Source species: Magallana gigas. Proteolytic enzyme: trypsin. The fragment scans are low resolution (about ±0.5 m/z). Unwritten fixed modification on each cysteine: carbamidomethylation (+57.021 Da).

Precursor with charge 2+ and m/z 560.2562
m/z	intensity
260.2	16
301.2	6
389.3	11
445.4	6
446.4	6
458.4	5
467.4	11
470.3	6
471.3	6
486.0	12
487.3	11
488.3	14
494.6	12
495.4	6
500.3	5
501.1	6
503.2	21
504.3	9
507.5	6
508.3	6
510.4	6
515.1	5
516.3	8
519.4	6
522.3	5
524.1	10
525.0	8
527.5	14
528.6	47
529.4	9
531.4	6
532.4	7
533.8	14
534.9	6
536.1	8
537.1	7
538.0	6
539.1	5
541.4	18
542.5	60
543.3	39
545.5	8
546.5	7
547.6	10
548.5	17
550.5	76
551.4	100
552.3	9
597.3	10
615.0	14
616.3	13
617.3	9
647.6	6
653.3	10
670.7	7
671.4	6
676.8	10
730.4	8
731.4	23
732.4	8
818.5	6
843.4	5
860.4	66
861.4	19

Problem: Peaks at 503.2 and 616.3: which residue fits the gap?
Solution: The gap is 113.1, which matches leucine or isoleucine (L/I), residue mass 113.1.

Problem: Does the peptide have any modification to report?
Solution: No reportable modification.

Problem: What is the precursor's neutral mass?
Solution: 1118.498 Da, i.e. (m/z − 1.00728) × 2.

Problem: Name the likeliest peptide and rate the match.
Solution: MQEDLNNQK (confidence 0.98)

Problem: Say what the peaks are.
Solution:
260.2: b2
389.3: y3 or b3
487.3: b4-NH3
503.2: y4
551.4: prec-H2O++
616.3: y5
731.4: y6 or b6
843.4: y7-NH3
860.4: y7
861.4: y7 isotope